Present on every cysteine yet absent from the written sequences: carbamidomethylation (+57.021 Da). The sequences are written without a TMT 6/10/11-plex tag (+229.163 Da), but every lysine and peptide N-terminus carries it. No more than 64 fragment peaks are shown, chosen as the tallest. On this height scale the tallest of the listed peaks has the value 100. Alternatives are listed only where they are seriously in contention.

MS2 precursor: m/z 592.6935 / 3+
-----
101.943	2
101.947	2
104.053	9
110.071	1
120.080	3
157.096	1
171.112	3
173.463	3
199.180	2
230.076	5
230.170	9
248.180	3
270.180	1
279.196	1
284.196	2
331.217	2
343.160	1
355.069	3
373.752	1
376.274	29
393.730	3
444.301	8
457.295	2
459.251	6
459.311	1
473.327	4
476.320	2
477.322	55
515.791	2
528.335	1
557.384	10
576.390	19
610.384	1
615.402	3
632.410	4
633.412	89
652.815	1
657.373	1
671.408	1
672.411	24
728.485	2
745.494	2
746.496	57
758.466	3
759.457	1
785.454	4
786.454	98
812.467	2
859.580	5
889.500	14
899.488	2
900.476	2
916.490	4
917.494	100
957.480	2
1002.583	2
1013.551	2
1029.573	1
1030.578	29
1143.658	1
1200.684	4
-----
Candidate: TIIN(deam)NMIIGVTK
Est. probability: 98%
Mods: deamidation on N4; Molecular formula: C74[13C]8H144N16[15N]2O22S; Calculated monoisotopic mass: 1775.0632 Da; Error: -2.6 ppm; From protein: 60S ribosomal protein l9-like protein (CTHT_0009740, G0S0E5); Position in protein: 110-121; Organism: Chaetomium thermophilum
Annotation:
ion	m/z
b6	917.494
b5	786.454
y4	633.412
y5	746.496
y2	477.322
b7	1030.578
y1	376.274
b4	672.411
y3	576.390
a6	889.500
b3	557.384
immonium M	104.053
whole tag	230.170
b2	444.301
y6	859.580
int N(deam)N	230.076
b9	1200.684
int IG	171.112
y4-H2O	615.402
a7	1002.583
b1	331.217
b7-NH3	1013.551
y5-H2O	728.485
int IIG	284.196
b6-NH3	900.476
b6-H2O	899.488
b8	1143.658
int GV	157.096
int IN(deam)N	343.160
int IGV	270.180
y5 2+	373.752
y2-H2O	459.311

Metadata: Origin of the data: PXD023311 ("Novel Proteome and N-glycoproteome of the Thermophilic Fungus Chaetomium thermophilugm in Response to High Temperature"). Sampled organism(s): Thermochaetoides thermophila. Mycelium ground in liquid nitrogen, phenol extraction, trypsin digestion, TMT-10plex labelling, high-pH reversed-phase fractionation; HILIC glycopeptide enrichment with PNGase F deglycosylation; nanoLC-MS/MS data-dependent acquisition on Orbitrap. Conditions of this sample: strain: CGMCC 3.17990; material: mycelium; medium: CCM medium; time: 3 days growth; temperature: 30, 50 and 55 °C mixed in one TMT set; fraction: 3. Proteolysis: trypsin. Instrument used: Q Exactive Plus. Fragmentation used: HCD.